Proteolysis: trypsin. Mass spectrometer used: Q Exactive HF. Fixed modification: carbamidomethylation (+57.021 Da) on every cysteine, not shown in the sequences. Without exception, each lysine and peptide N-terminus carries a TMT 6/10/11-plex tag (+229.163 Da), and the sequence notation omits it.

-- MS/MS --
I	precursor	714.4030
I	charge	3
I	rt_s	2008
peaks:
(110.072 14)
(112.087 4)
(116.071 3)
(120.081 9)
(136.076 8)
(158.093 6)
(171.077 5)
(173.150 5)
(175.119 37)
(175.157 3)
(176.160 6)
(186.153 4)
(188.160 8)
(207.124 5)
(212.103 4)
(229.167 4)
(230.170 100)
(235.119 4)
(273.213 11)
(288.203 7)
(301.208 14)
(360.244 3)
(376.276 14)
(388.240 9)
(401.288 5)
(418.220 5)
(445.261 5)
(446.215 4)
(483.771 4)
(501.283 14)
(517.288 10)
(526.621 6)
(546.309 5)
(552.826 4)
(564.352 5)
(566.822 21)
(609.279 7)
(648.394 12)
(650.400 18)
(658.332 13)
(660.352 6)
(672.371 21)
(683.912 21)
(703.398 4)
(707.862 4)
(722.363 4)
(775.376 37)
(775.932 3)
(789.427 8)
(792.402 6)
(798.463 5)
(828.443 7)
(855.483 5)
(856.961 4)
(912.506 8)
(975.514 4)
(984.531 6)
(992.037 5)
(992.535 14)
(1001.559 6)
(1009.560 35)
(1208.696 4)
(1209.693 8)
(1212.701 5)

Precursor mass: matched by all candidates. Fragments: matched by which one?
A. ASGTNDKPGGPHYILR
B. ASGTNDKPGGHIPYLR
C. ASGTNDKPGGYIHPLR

Choice A, ASGTNDKPGGPHYILR.

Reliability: confident
Marked peaks:
  110.07 immonium H
  112.09 immonium R-NH3
  136.08 immonium Y
  158.09 y1-NH3
  175.12 y1
  207.12 int PH-CO
  212.10 int PGG
  230.17 tag ion
  235.12 int PH
  273.21 a1
  288.20 y2
  301.21 b1
  360.24 a2
  388.24 b2
  401.29 y3
  445.26 b3
  446.22 int PGGPH
  546.31 b4
  564.35 y4
  566.82 b7++
  609.28 int PGGPHY
  660.35 b5
  672.37 b10++
  683.91 y10++
  775.38 b6
  789.43 b12++
  798.46 y6
  855.48 y7
  912.51 y8
  992.54 y9-NH3
  1009.56 y9